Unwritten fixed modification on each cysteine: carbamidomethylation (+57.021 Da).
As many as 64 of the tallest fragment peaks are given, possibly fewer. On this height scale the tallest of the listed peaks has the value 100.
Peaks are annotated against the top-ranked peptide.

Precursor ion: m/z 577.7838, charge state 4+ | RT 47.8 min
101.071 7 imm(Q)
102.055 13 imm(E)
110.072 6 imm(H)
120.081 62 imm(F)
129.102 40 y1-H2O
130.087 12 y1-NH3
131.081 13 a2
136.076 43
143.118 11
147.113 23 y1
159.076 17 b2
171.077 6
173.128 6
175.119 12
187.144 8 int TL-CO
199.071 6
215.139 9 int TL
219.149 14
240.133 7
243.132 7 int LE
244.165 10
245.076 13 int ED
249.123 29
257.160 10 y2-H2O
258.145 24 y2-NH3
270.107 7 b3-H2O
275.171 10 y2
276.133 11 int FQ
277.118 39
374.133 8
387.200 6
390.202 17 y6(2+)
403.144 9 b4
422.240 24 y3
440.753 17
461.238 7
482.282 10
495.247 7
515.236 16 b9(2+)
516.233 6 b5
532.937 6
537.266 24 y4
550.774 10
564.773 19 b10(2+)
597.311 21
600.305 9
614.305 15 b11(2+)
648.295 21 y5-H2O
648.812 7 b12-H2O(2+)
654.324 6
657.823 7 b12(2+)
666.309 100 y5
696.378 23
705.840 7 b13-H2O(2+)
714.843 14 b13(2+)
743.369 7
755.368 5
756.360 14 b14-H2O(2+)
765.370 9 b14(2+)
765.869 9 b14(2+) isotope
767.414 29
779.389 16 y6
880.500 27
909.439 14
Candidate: ASEDLKTHM[Oxidation]VVSNTLEDFQK
Estimated probability: 99%
PTMs: oxidation on M9; Monoisotopic mass: 2307.1053 Da; Bond coverage: 14 of 19; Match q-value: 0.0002; Protein: Bifunctional glutamate/proline--tRNA ligase (Eprs1, Q8CGC7); Neutral mass: 2307.106 Da

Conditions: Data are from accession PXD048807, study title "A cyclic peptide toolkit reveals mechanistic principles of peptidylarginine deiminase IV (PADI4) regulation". Species sampled: Mus musculus. Recorded for this sample: strain: E14 mouse embryonic stem cells; material: cell lysate; genotype: stable expression of human PADI4; extract: cyclic peptide pull-down. The digestion used trypsin. Note that the data were acquired on Q Exactive with HCD fragmentation.